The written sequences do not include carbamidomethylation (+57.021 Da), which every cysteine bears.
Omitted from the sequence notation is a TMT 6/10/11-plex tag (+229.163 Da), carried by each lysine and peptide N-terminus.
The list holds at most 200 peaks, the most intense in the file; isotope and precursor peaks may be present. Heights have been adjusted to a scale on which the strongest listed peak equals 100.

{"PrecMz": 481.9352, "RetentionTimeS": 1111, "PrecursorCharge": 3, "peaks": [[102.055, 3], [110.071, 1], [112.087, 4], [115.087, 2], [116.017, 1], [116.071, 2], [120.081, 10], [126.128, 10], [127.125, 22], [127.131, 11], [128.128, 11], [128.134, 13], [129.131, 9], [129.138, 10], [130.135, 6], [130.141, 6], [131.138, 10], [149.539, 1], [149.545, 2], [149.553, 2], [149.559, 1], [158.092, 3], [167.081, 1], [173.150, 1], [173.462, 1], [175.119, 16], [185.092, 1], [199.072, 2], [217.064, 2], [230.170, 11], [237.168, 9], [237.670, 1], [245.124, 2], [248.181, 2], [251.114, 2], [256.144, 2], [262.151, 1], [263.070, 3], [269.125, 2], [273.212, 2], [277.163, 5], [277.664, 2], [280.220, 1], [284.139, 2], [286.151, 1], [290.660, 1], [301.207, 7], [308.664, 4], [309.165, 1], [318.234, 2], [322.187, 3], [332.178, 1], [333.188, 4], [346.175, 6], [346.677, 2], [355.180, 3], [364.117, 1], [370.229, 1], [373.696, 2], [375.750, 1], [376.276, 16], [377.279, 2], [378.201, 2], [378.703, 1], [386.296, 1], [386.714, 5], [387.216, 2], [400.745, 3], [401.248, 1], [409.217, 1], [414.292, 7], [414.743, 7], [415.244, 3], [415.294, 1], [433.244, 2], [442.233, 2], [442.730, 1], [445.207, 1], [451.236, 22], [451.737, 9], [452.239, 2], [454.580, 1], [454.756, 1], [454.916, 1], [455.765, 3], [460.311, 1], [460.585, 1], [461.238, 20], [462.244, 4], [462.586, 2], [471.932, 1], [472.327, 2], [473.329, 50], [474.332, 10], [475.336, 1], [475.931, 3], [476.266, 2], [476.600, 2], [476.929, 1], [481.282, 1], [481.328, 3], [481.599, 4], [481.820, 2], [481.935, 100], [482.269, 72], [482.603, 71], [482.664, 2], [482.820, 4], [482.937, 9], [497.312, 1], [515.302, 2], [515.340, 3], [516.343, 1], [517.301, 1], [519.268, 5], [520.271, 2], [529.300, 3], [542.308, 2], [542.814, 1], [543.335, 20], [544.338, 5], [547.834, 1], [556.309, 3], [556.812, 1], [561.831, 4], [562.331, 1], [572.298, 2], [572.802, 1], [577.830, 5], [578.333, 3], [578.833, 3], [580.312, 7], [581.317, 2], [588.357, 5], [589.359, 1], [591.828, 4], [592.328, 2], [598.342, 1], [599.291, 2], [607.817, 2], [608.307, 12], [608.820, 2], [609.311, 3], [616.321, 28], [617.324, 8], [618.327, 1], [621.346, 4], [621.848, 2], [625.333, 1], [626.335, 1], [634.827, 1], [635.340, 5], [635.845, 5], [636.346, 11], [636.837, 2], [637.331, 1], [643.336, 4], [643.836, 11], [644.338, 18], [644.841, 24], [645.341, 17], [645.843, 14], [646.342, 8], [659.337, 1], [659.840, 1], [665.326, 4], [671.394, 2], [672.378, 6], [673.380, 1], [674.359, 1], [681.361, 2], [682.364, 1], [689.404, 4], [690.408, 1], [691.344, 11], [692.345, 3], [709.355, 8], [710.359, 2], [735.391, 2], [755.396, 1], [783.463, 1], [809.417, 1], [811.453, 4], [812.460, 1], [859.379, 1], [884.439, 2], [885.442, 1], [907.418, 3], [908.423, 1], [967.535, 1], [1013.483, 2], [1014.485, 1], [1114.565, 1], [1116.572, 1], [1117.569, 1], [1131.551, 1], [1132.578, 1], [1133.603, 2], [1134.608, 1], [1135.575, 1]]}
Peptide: ALEERPWASR
ID confidence: very high
Elemental formula: C61[13C]4H103N18[15N]O18
Bonds covered: 9 of 9
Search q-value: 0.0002
Precursor neutral mass: 1442.784 Da
Fragment ions: 175.12 [y1], 262.15 [y2], 333.19 [y3], 519.27 [y4], 616.32 [y5], 308.66 [y5 2+], 386.71 [y6 2+], 451.24 [y7 2+], 572.30 [y9 2+], 301.21 [b1], 414.29 [b2], 543.34 [b3], 672.38 [b4], 414.74 [b5 2+], 556.31 [b7 2+], 591.83 [b8 2+], 635.34 [b9 2+], 158.09 [y1-NH3], 245.12 [y2-NH3], 599.29 [y5-NH3], 755.40 [y6-NH3], 378.20 [y6-NH3 2+], 884.44 [y7-NH3], 442.23 [y7-H2O 2+], 1013.48 [y8-NH3], 811.45 [b5-NH3], 454.76 [b6-NH3 2+], 626.34 [b9-H2O 2+], 273.21 [a1], 386.30 [a2], 515.34 [a3], 475.93 [prec-H2O 3+], 481.94 [prec 3+], 102.06 [immonium E], 112.09 [immonium R-NH3], 230.17 [cleaved tag], 126.13 [reporter ion], 127.13 [reporter ion], 127.13 [reporter ion], 128.13 [reporter ion], 128.13 [reporter ion], 129.13 [reporter ion], 129.14 [reporter ion], 130.14 [reporter ion], 130.14 [reporter ion], 131.14 [reporter ion], 309.17 [y5 2+ iso1], 378.70 [y6-NH3 2+ iso1], 387.22 [y6 2+ iso1], 415.24 [b5 2+ iso1], 415.29 [b2 iso1], 451.74 [y7 2+ iso1], 452.24 [y7 2+ iso2], 476.27 [prec-H2O 3+ iso1], 476.60 [prec-H2O 3+ iso2], 482.27 [prec 3+ iso1], 482.60 [prec 3+ iso2], 482.94 [prec 3+ iso3], 516.34 [a3 iso1], 520.27 [y4 iso1], 544.34 [b3 iso1], 556.81 [b7 2+ iso1], 572.80 [y9 2+ iso1], 592.33 [b8 2+ iso1], 617.32 [y5 iso1], 618.33 [y5 iso2], 635.85 [b9 2+ iso1], 673.38 [b4 iso1], 812.46 [b5-NH3 iso1], 885.44 [y7-NH3 iso1], 1014.49 [y8-NH3 iso1]
Apparently also in the isolation window: ACFTM(ox)DPK/3 at m/z 481.92, with 376.28 [y1], 461.24 [b2], 473.33 [y2], 588.36 [y3], 608.31 [b3], 709.36 [b4], 735.39 [y4]

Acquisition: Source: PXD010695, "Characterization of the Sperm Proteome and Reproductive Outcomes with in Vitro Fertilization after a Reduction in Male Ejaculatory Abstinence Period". Organism(s): Homo sapiens. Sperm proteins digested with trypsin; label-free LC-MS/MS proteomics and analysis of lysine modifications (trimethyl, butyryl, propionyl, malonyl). Sample details: material: sperm from semen; clinical group: normal. Proteins were subjected to digestion with trypsin. Acquired on Orbitrap Fusion with HCD.